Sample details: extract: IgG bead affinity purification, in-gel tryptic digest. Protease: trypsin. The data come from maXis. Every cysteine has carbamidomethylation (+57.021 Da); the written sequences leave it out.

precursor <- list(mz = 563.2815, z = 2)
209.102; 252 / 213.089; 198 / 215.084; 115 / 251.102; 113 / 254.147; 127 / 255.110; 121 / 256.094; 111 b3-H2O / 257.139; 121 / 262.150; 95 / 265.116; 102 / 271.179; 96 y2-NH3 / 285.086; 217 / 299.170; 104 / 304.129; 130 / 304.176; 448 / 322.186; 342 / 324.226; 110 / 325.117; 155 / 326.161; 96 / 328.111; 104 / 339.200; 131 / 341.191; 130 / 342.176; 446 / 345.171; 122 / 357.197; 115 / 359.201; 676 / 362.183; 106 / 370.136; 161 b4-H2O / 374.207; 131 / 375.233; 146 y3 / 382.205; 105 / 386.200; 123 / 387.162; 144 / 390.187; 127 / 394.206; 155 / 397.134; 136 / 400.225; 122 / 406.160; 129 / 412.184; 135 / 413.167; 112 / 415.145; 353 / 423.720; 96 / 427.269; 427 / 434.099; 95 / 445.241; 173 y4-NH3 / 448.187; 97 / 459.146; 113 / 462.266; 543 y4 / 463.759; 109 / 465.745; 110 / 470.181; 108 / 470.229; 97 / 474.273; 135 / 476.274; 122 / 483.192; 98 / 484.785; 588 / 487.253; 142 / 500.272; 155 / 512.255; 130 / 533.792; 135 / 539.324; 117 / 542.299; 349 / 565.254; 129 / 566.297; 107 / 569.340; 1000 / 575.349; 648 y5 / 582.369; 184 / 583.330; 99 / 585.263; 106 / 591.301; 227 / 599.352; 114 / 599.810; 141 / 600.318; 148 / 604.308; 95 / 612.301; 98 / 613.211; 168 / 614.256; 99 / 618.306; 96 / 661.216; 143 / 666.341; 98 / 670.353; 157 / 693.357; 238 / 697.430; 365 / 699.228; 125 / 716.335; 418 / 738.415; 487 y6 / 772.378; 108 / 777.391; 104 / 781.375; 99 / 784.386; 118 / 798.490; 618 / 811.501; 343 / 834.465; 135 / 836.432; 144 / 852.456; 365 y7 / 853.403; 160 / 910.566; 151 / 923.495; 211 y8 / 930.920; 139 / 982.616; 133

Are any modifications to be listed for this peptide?
No, nothing to report.

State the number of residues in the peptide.
Its length is 10 residues.

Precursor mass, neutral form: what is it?
With 1.00728 as the proton mass, (m/z − 1.00728) × 2 = 1124.548 Da.

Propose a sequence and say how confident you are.
SDANYLSSLR - secure

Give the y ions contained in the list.
y3, y4, y5, y6, y7 and y8.

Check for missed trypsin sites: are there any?
Zero.